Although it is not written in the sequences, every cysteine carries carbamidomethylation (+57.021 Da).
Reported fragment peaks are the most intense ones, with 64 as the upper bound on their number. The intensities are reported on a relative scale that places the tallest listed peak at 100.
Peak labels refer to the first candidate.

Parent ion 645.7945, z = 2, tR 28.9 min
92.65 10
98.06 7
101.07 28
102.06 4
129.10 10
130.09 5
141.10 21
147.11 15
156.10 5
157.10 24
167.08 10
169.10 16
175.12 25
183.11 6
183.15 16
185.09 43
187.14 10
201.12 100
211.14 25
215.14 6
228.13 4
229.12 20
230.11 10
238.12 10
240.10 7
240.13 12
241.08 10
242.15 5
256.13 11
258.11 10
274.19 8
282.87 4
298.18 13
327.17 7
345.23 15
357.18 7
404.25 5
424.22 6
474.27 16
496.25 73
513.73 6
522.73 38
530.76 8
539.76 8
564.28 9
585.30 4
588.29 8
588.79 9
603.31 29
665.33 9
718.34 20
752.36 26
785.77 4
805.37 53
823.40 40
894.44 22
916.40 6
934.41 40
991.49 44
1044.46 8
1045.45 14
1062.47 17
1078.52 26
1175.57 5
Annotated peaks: 175.12 (y1 +R) | 274.19 (y2 +V) | 345.23 (y3 +A) | 474.27 (y4 +E) | 603.31 (y5 +E) | 718.34 (y6 +D) | 805.37 (y7 +S) | 934.41 (y8 +E) | 1062.47 (y9 +Q) | 229.12 (b2 +DI) | 357.18 (b3 +Q) | 585.30 (y5-H2O) | 916.40 (y8-H2O) | 1044.46 (y9-H2O) | 1045.45 (y9-NH3) | 522.73 (y9-H2O^2) | 201.12 (a2) | 101.07 (Q immonium) | 102.06 (E immonium)
Rank 1: DIQESDEEAVR [almost certain]
PTMs: none; Formula: C51H83N15O24; Mass error: +0.7 ppm; Intensity explained: 41%; Backbone bonds with an ion: 9 of 10; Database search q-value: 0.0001; From protein: Proteasome 26S subunit, non-ATPase 11 (PSMD11, A0A671YP00); Location: 34-44; Species: Sparus aurata; Measured neutral mass: 1289.574 Da; Stretches of unproven order: D1-I2

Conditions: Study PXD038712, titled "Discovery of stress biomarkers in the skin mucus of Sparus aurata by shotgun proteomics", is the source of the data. The sample originates from Sparus aurata. Sample conditions: material: skin mucus; treatment: hypoxia. The peptides result from digestion with trypsin. Mass spectrometer used: Q Exactive.